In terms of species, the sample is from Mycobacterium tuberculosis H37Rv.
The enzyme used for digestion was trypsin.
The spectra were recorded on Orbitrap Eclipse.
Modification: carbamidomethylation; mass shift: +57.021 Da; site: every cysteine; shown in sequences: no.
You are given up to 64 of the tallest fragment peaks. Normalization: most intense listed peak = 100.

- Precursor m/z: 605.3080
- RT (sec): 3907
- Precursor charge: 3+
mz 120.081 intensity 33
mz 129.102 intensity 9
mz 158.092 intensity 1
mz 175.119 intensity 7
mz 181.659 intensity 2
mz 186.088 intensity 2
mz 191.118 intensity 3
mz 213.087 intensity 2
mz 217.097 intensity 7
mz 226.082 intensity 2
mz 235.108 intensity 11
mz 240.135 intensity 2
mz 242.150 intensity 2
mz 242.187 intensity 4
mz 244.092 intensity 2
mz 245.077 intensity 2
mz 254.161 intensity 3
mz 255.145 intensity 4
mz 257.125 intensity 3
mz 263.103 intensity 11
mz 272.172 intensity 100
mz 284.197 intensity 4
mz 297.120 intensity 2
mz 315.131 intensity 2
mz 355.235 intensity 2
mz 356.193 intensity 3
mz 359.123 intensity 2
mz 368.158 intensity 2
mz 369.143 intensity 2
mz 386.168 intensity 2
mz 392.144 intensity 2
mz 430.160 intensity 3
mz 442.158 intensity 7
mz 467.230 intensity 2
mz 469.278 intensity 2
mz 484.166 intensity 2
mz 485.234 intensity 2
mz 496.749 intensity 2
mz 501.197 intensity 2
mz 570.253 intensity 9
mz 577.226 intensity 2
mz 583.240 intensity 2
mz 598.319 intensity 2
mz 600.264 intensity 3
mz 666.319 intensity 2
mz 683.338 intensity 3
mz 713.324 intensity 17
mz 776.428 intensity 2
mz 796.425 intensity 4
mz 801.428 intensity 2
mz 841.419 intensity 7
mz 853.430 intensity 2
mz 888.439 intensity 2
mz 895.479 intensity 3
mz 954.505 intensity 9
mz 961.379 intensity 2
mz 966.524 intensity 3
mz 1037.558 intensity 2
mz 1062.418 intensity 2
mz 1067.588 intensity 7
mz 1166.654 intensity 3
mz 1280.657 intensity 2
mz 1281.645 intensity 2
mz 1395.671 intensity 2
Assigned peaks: 120.081 is F immonium, 158.092 is y1-NH3, 175.119 is y1, 186.088 is int(NA), 213.087 is int(PD), 226.082 is int(EN-H2O), 235.108 is a2, 242.150 is int(AAV), 242.187 is int(IK), 244.092 is int(EN), 245.077 is int(DE), 254.161 is y2-H2O, 255.145 is y2-NH3, 257.125 is int(NAA), 263.103 is b2, 272.172 is y2, 284.197 is int(AVI), 297.120 is int(ENA-H2O), 315.131 is int(ENA), 355.235 is int(AAVI), 356.193 is int(NAAV), 359.123 is int(DEN), 386.168 is int(ENAA), 392.144 is b3, 430.160 is int(DENA), 442.158 is int(PDND), 577.226 is b5, 713.324 is y6, 841.419 is y7, 954.505 is y8, 1067.588 is y9, 1166.654 is y10
Proposed peptide: FDENAAVIIKPDNDPR (99%)
Mods: none
Elemental formula: C79H124N22O27
Precursor error: +0.9 ppm
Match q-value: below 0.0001
Precursor neutral mass: 1812.902 Da